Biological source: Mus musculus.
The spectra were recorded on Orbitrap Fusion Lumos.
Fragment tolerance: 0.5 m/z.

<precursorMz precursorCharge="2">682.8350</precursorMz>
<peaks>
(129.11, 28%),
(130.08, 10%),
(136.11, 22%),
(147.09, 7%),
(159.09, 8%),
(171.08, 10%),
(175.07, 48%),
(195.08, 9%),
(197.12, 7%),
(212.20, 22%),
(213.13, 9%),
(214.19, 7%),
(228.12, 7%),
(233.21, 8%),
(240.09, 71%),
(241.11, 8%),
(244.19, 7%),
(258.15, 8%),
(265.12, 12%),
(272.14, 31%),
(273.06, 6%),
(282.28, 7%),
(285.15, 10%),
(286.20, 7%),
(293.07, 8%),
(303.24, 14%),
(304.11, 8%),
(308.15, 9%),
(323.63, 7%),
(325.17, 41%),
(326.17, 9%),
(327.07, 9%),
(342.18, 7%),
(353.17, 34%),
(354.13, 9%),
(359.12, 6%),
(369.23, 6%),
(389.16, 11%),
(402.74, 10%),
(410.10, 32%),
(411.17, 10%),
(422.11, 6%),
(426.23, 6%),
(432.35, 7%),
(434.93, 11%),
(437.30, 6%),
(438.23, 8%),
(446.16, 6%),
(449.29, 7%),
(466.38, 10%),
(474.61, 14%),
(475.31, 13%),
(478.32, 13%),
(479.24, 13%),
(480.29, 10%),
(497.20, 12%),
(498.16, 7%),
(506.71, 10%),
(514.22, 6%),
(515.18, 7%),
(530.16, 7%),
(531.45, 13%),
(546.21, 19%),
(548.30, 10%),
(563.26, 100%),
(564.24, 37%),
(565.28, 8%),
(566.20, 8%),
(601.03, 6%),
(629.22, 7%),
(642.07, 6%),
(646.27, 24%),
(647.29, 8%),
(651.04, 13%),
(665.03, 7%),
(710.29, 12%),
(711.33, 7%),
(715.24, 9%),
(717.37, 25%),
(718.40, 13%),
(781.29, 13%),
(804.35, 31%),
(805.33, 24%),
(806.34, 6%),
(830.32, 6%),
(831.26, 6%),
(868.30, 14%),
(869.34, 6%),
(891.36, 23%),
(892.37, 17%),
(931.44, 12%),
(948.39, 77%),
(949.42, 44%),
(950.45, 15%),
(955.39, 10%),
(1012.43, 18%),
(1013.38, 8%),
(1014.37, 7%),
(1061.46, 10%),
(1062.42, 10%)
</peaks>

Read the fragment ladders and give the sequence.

The neutral mass of the precursor (m/z 682.8350, 2+) is 1363.655 Da.

y series, C-terminal residue first, counted from water plus a proton (19.018):
y1 175.07: +156.05 = R
y2 303.24: +128.17 = K/Q
y4 563.26: +260.02 = a gap, perhaps E + M, or F + L/I, or L/I + M(+15.99), or P + Y
y5 710.29: +147.03 = perhaps F, or M(+15.99)
y6 781.29: +71.00 = A
y7 868.30: +87.01 = S
y8 955.39: +87.09 = S
y9 1012.43: +57.04 = G
Taking the last y ion from MH+ leaves 352.23 = a gap, left open

In the b series, reading runs from the N-terminus and begins at a proton (1.007):
b(n) 240.09: +239.08 = a gap, left open
b(n) 353.17: +113.08 = L/I
b(n) 410.10: +56.93 = G
b(n) 497.20: +87.10 = S

Putting the steps together: {239.08}LGSSA{147.03}{260.02}(K/Q)R. This is not a full sequence. L = Leu or Ile.

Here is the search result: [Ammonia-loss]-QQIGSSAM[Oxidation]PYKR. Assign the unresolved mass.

The gap of 239.08 is [Ammonia-loss]-QQ, calculated 239.091.
The gap of 147.03 is M[Oxidation], calculated 147.035.
The gap of 260.02 is PY, calculated 260.116.
Its calculated mass is 1363.655 Da, and the precursor gives 1363.655.

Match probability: 99%
Peak labels: 136.11 = immonium Y, 175.07 = y1, 240.09 = b2, 285.15 = y2-H2O, 303.24 = y2, 325.17 = a3, 353.17 = b3, 354.13 = b3 M+1, 410.10 = b4, 411.17 = b4 M+1, 449.29 = y3-NH3, 478.32 = y8^2, 479.24 = b5-H2O, 497.20 = b5, 506.71 = y9^2, 546.21 = y4-NH3, 563.26 = y4, 564.24 = y4 M+1, 566.20 = b6-H2O, 710.29 = y5, 711.33 = y5 M+1, 781.29 = y6, 868.30 = y7, 869.34 = y7 M+1, 955.39 = y8, 1012.43 = y9, 1013.38 = y9 M+1